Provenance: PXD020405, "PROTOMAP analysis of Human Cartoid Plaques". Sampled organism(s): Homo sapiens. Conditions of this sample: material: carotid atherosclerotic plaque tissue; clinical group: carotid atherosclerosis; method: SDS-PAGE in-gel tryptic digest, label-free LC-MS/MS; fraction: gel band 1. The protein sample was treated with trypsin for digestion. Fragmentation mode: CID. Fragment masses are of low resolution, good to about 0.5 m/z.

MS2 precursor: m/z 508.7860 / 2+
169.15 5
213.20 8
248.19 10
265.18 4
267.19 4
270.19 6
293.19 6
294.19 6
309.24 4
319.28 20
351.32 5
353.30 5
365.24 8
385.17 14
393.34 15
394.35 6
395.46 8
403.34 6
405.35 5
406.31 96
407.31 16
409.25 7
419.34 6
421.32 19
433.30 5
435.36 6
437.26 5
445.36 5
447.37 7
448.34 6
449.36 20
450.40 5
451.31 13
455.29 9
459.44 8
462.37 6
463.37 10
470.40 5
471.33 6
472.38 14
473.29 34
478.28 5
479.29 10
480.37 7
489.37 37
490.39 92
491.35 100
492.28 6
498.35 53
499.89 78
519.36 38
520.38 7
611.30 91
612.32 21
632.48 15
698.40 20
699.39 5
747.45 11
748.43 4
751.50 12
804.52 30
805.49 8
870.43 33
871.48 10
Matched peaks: 248.19 is y2 +TK, 319.28 is y3 +A, 406.31 is y4 +S, 519.36 is y5 +I, 632.48 is y6 +L, 747.45 is y7 +D, 804.52 is y8 +G, 459.44 is y9(2+) +L, 213.20 is b2 +[+27.9949]-AL, 270.19 is b3 +G, 385.17 is b4 +D, 498.35 is b5 +L, 611.30 is b6 +I, 698.40 is b7 +S, 870.43 is b9 +AT, 751.50 is b8-H2O, 499.89 is precursor-H2O(2+), 407.31 is y4 13C, 520.38 is y5 13C, 612.32 is b6 13C, 699.39 is b7 13C, 748.43 is y7 13C, 805.49 is y8 13C, 871.48 is b9 13C
Candidate sequences: {"[+27.9949]-ALGDLISATK": 0.85}
Elemental formula: C44H77N11O16 | Theoretical neutral mass: 1015.5550 Da | Explained intensity: 53% | Backbone bonds with an ion: 9 of 9 | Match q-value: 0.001 | Protein: Talin-1 (TLN1, Q9Y490) | Observed mass: 1015.557 Da